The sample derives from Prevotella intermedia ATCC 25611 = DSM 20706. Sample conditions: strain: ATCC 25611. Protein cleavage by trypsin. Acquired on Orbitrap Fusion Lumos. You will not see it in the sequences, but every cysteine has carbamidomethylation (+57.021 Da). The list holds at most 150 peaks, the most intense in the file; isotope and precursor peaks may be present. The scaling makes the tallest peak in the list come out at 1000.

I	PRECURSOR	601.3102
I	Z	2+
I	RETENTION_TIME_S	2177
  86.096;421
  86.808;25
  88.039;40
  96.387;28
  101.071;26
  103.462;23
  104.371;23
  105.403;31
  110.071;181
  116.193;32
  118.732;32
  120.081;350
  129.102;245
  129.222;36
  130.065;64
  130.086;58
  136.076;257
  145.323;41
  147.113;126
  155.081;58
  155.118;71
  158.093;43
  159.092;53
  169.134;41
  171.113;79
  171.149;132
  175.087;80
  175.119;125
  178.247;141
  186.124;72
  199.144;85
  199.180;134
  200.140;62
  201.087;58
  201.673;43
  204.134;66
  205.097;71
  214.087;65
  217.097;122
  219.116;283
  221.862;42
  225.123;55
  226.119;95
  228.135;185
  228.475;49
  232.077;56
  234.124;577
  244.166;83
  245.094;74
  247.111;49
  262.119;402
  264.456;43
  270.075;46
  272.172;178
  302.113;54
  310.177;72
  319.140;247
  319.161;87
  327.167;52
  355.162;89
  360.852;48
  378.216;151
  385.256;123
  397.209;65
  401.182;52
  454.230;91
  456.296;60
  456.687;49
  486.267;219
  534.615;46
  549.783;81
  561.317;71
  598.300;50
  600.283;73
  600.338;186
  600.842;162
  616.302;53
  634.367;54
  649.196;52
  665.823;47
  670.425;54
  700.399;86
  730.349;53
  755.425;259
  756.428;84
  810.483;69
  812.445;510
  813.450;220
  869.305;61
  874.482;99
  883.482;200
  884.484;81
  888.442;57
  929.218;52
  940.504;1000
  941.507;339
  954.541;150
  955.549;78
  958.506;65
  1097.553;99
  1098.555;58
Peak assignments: 86.096 immonium L/I, 120.081 immonium F, 155.081 internal-GP, 158.093 y1-NH3, 175.119 y1, 205.097 internal-FG, 226.119 internal-AGP, 234.124 a2, 245.094 b2-NH3, 262.119 b2, 272.172 y2, 302.113 b3-NH3, 319.140 b3, 378.216 y6^2, 385.256 y3, 755.425 y6, 756.428 y6 iso1, 812.445 y7, 813.450 y7 iso1, 883.482 y8, 884.484 y8 iso1, 940.504 y9, 941.507 y9 iso1
Interpretation: NFGAGPCILPR - 99%
Chemical formula: C53H84N16O14S | Matched intensity: 48% | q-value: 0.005 | Source protein: Phosphoserine aminotransferase (serC, A0A2D3L5L3) | Protein positions: 5-15 | Measured neutral mass: 1200.606 Da